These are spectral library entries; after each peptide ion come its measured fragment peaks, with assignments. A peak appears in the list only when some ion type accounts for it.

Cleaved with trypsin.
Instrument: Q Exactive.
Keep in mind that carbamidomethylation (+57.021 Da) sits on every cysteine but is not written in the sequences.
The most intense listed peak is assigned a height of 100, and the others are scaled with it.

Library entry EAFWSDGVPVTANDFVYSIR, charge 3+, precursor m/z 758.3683
120.08	100.0 (imm F)
136.08	13.5 (imm Y)
159.09	64.8 (imm W)
169.13	61.9 (internal-VP-CO)
173.09	32.3 (a2)
173.13	4.7 (internal-VT-CO)
175.12	27.3 (y1)
183.08	8.0 (b2-H2O)
183.11	5.0 (internal-VT-H2O)
197.13	28.4 (internal-VP)
201.09	31.4 (b2)
201.12	9.1 (internal-VT)
247.14	4.8 (internal-FV)
260.09	9.1 (internal-SDG)
280.17	25.3 (internal-PVT-H2O)
298.18	21.7 (internal-PVT)
306.16	5.5 (internal-FW-CO)
334.16	7.7 (internal-FW)
348.15	6.5 (b3)
375.24	19.8 (y3)
377.15	5.8 (internal-NDF)
538.30	49.2 (y4)
598.28	8.2 (internal-PVTAND)
637.37	42.2 (y5)
784.44	50.7 (y6)
892.38	8.1 (b8)
899.46	25.3 (y7)
996.48	5.9 (y8-NH3)
1013.50	56.9 (y8)
1067.51	5.7 (y9-NH3)
1084.53	36.4 (y9)
1168.56	7.4 (y10-NH3)
1185.58	37.0 (y10)
1284.64	7.6 (y11)
1381.69	31.6 (y12)
Confidence: 99%

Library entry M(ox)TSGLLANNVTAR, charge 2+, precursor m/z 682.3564
175.12	29.2 (y1)
185.09	16.8 (b2-CH4SO)
221.10	16.5 (a2)
229.09	4.4 (internal-NN)
231.08	8.7 (b2-H2O)
240.13	2.9 (internal-SGL-H2O)
246.16	8.0 (y2)
249.09	42.1 (b2)
258.15	6.2 (internal-SGL)
300.13	2.9 (internal-ANN)
318.11	2.5 (b3-H2O)
330.18	2.6 (y3-NH3)
347.20	13.0 (y3)
375.13	9.9 (b4-H2O)
393.14	8.7 (b4)
446.27	5.5 (y4)
488.22	2.7 (b5-H2O)
560.32	9.5 (y5)
657.33	5.4 (y6-NH3)
674.36	37.3 (y6)
745.40	100.0 (y7)
858.48	97.2 (y8)
971.57	16.7 (y9)
1028.59	56.6 (y10)
1115.62	62.5 (y11)
Confidence: 99%

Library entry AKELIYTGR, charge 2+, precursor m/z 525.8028
112.09	4.0 (imm R-NH3)
136.08	13.2 (imm Y)
158.09	8.7 (y1-NH3)
175.12	15.7 (y1)
183.11	5.6 (b2-NH3)
199.18	1.8 (internal-LI-CO)
200.14	20.3 (b2)
215.12	7.0 (y2-NH3)
215.14	6.8 (internal-EL-CO)
225.12	2.5 (internal-EL-H2O)
227.18	2.2 (internal-LI)
232.14	3.5 (y2)
237.12	4.0 (internal-YT-CO)
243.13	10.7 (internal-EL)
249.16	2.2 (internal-IY-CO)
265.12	2.3 (internal-YT)
277.15	2.2 (internal-IY)
311.17	7.1 (b3-H2O)
316.16	6.9 (y3-NH3)
329.18	14.7 (b3)
333.19	9.4 (y3)
338.21	2.0 (internal-ELI-H2O)
356.22	5.0 (internal-ELI)
479.23	7.3 (y4-NH3)
490.28	1.8 (y8++)
496.25	37.4 (y4)
609.34	45.8 (y5)
722.42	57.7 (y6)
833.45	9.0 (y7-H2O)
834.44	2.8 (y7-NH3)
851.46	100.0 (y7)
Confidence: 99%

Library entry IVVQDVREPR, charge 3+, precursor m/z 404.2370
101.07	4.1 (imm Q)
102.06	17.7 (imm E)
112.09	7.0 (imm R-NH3)
158.09	5.2 (y1-NH3)
175.12	33.7 (y1)
185.17	37.9 (a2)
199.11	4.7 (internal-EP-CO)
213.16	8.6 (b2)
227.10	14.0 (internal-EP)
228.13	5.6 (internal-VQ)
244.09	4.8 (internal-QD)
254.16	3.1 (y2-H2O)
255.15	7.7 (y2-NH3)
256.18	3.5 (internal-VR)
272.17	100.0 (y2)
279.16	4.8 (y4++)
343.16	5.1 (internal-VQD)
385.22	9.2 (internal-VRE)
401.21	3.4 (y3)
540.29	7.0 (y4-NH3)
639.35	7.4 (y5-NH3)
656.39	76.5 (y5)
754.39	21.0 (y6-NH3)
882.45	6.9 (y7-NH3)
899.47	8.7 (y7)
998.54	60.9 (y8)
1097.61	40.6 (y9)
Confidence: 99%